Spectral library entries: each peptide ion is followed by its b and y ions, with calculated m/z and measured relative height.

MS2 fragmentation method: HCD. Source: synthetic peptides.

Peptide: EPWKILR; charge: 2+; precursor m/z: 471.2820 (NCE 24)
175.119 / 0.323 <y1>
227.103 / 0.068 <b2>
265.195 / 0.026 <y4²⁺>
288.203 / 0.653 <y2>
358.234 / 0.782 <y5²⁺>
401.287 / 0.903 <y3>
406.761 / 1.000 <y6²⁺>
413.182 / 0.020 <b3>
529.382 / 0.551 <y4>
541.277 / 0.013 <b4>
654.361 / 0.012 <b5>
715.461 / 0.471 <y5>
767.445 / 0.029 <b6>
812.514 / 0.017 <y6>

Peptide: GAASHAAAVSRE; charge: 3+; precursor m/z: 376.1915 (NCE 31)
129.066 / 0.314 <b2>
148.060 / 0.030 <y1>
245.635 / 0.017 <y4²⁺>
248.119 / 0.039 <b6²⁺>
287.135 / 0.037 <b4>
304.162 / 0.036 <y2>
391.194 / 0.473 <y3>
420.720 / 0.590 <y8²⁺>
464.236 / 0.248 <y9²⁺>
490.257 / 0.313 <b11²⁺>
490.262 / 0.313 <y4>
495.231 / 0.056 <b6>
499.754 / 0.371 <y10²⁺>
561.299 / 0.383 <y5>
566.268 / 0.072 <b7>
632.336 / 0.758 <y6>
637.305 / 0.056 <b8>
703.373 / 1.000 <y7>
840.432 / 0.036 <y8>

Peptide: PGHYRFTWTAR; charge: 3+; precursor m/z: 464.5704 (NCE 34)
155.081 / 0.114 <b2>
175.119 / 0.304 <y1>
246.156 / 0.027 <y2>
292.140 / 0.040 <b3>
306.156 / 0.036 <b5²⁺>
347.204 / 0.096 <y3>
430.214 / 0.024 <b7²⁺>
469.254 / 0.063 <y7²⁺>
533.283 / 0.092 <y4>
550.785 / 0.441 <y8²⁺>
611.305 / 0.036 <b5>
619.315 / 0.299 <y9²⁺>
634.331 / 0.051 <y5>
647.826 / 1.000 <y10²⁺>
781.399 / 0.054 <y6>
859.421 / 0.017 <b7>

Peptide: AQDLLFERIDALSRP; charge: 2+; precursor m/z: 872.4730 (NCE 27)
116.071 / 0.139 <y1>
200.103 / 0.039 <b2>
315.130 / 0.083 <b3>
428.214 / 0.083 <b4>
464.272 / 0.130 <y8²⁺>
543.325 / 0.750 <y5>
658.352 / 0.047 <y6>
715.412 / 1.000 <y12²⁺>
772.925 / 0.077 <y13²⁺>
814.941 / 0.627 <b14²⁺>
927.537 / 0.045 <y8>
1201.621 / 0.528 <b10>
1385.742 / 0.047 <b12>

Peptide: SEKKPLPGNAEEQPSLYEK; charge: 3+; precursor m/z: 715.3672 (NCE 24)
147.113 / 0.102 <y1>
217.082 / 0.187 <b2>
276.155 / 0.108 <y2>
368.697 / 0.117 <y6²⁺>
390.734 / 0.051 <b7²⁺>
419.245 / 0.032 <b8²⁺>
439.219 / 0.114 <y3>
473.272 / 0.080 <b4>
476.267 / 0.141 <b9²⁺>
497.248 / 0.039 <y8²⁺>
511.785 / 0.290 <b10²⁺>
552.303 / 0.038 <y4>
576.306 / 0.479 <b11²⁺>
597.288 / 0.041 <y10²⁺>
639.335 / 0.050 <y5>
640.828 / 0.430 <b12²⁺>
683.409 / 0.268 <b6>
704.857 / 0.811 <b13²⁺>
731.346 / 0.471 <y13²⁺>
736.388 / 1.000 <y6>
796.899 / 0.036 <b15²⁺>
836.415 / 0.097 <y15²⁺>
837.483 / 0.033 <b8>
853.441 / 0.085 <b16²⁺>
864.446 / 0.199 <y7>
900.462 / 0.087 <y16²⁺>
934.973 / 0.047 <b17²⁺>
951.526 / 0.069 <b9>
964.510 / 0.108 <y17²⁺>
993.489 / 0.368 <y8>
999.494 / 0.070 <b18²⁺>
1022.563 / 0.047 <b10>
1122.531 / 0.222 <y9>
1151.605 / 0.050 <b11>
1193.568 / 0.072 <y10>
1280.648 / 0.033 <b12>

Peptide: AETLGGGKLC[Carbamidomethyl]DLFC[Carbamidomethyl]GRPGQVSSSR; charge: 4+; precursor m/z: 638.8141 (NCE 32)
175.119 / 0.035 <y1>
201.087 / 0.427 <b2>
262.151 / 0.006 <y2>
302.135 / 0.254 <b3>
349.183 / 0.008 <y3>
409.212 / 0.021 <y8²⁺>
415.219 / 0.012 <b4>
436.215 / 0.027 <y4>
446.551 / 0.018 <y12³⁺>
472.240 / 0.011 <b5>
487.262 / 0.006 <y9²⁺>
515.773 / 0.094 <y10²⁺>
535.283 / 0.010 <y5>
551.763 / 0.005 <b11²⁺>
575.931 / 0.004 <y15³⁺>
595.788 / 0.239 <y11²⁺>
608.306 / 0.007 <b12²⁺>
613.626 / 0.010 <y16³⁺>
656.324 / 0.064 <y17³⁺>
663.342 / 0.007 <y6>
669.323 / 0.306 <y12²⁺>
673.324 / 0.005 <b19³⁺>
675.332 / 0.061 <y18³⁺>
694.339 / 0.140 <y19³⁺>
713.346 / 1.000 <y20³⁺>
725.865 / 0.198 <y13²⁺>
751.041 / 0.291 <y21³⁺>
783.378 / 0.133 <y14²⁺>
784.723 / 0.256 <y22³⁺>
817.416 / 0.069 <y8>
827.462 / 0.006 <b9>
863.393 / 0.278 <y15²⁺>
919.935 / 0.232 <y16²⁺>
983.983 / 0.011 <y17²⁺>
1012.494 / 0.015 <y18²⁺>
1041.004 / 0.013 <y19²⁺>
1069.515 / 0.060 <y20²⁺>
1102.520 / 0.015 <b11>
1102.533 / 0.015 <b21²⁺>
1215.604 / 0.005 <b12>